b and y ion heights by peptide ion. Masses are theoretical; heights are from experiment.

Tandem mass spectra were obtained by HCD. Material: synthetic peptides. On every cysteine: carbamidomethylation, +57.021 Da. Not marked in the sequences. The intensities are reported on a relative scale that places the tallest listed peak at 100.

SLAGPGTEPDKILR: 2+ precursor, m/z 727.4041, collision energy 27
175.119 7 y1
201.123 20 b2
272.160 8 b3
288.203 4 y2
329.182 6 b4
401.287 3 y3
514.790 2 y9++
529.382 12 y4
563.317 79 y10++
591.828 100 y11++
627.346 99 y12++
683.888 6 y13++
713.346 5 b8
741.462 36 y6
870.504 13 y7
925.426 1 b10
971.552 9 y8
1028.573 9 y9
1125.626 27 y10
1166.605 2 b12
1182.648 17 y11
1253.685 10 y12
1279.689 3 b13

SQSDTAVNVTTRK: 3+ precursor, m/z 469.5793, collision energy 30
147.113 6 y1
216.098 54 b2
253.158 2 y4++
302.692 6 y5++
303.130 3 b3
303.214 2 y2
359.714 13 y6++
404.262 13 y3
409.248 12 y7++
444.767 13 y8++
495.291 27 y9++
505.309 72 y4
519.205 3 b5
552.804 19 y10++
590.242 6 b6
596.320 100 y11++
604.378 36 y5
718.421 98 y6
817.489 35 y7
888.526 17 y8
989.574 6 y9

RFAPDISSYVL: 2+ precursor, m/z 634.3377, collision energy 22
132.102 6 y1
231.170 33 y2
350.692 4 b6++
375.214 5 b3
437.725 4 b8++
519.256 30 b9++
568.298 4 y5
568.790 65 b10++
587.294 4 b5
700.378 13 b6
787.410 8 b7
874.442 30 b8
893.461 2 y8
1037.505 100 b9
1136.573 14 b10

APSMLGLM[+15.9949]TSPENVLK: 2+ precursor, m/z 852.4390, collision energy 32
147.113 31 y1
169.097 27 b2
256.129 64 b3
260.197 45 y2
359.265 10 y3
387.170 53 b4
473.308 17 y4
500.254 30 b5
557.275 16 b6
659.358 5 y12++
670.359 19 b7
699.404 80 y6
786.436 40 y7
816.920 14 y15++
887.483 45 y8
918.442 6 b9
1005.474 14 b10
1034.519 45 y9
1147.603 17 y10
1204.624 100 y11
1231.570 5 b12
1317.708 29 y12
1345.613 5 b13
1444.681 5 b14
1448.749 8 y13
1535.781 13 y14

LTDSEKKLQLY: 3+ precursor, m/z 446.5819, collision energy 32
182.081 70 y1
215.139 21 b2
295.165 36 y2
330.166 3 b3
396.753 2 y6++
401.719 3 b7++
423.224 2 y3
458.261 11 b8++
461.274 2 y7++
504.790 39 y8++
522.290 20 b9++
562.303 35 y9++
612.827 100 y10++
664.403 13 y5
674.336 2 b6
792.498 16 y6
802.430 13 b7
915.515 5 b8
921.540 8 y7
1008.572 11 y8
1043.573 7 b9

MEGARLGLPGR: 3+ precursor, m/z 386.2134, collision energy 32
165.100 3 y3++
175.119 14 y1
232.140 3 y2
261.090 3 b2
329.193 20 y3
384.746 1 y7++
420.264 3 y8++
442.277 3 y4
448.775 100 y9++
499.299 21 y5
513.296 95 y10++
612.383 15 y6
715.356 2 b7

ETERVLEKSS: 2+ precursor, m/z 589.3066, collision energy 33
106.050 6 y1
193.082 22 y2
321.177 13 y3
516.241 8 b4
524.785 6 y9++
536.785 70 b9++
615.310 13 b5
728.394 43 b6
857.436 100 b7
985.531 47 b8